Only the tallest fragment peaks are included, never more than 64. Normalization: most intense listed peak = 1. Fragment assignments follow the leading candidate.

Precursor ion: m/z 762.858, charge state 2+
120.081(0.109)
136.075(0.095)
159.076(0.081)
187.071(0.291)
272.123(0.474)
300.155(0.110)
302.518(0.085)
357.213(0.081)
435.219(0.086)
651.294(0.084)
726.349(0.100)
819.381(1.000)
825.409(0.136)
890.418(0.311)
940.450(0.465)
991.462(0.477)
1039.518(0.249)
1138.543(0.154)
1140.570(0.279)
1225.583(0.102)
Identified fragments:
- 435.219: y(5)
- 651.294: y(7)
- 819.381: y(9)
- 890.418: y(10)
- 991.462: y(11)
- 1138.543: y(12)
- 1225.583: y(13)
- 187.071: b(2)
- 300.155: b(3)
- 159.076: a(2)
- 120.081: imm. F
What it could be:
#1 GELSFTAPASESGSGK	90%
Mods: none; Calculated monoisotopic mass: 1523.7104 Da; Share of listed intensity explained: 59%; Cleavages seen: 8 of 15; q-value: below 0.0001; Observed mass: 1523.701 Da; Order taken from the database: G1-E2, P8-A9, S10-E11, S12-K16

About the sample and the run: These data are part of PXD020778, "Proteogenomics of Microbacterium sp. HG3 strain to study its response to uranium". The sample derives from Microbacterium sp. The sample: strain: HG3. enzyme=trypsin. The measurements were made on Q Exactive HF.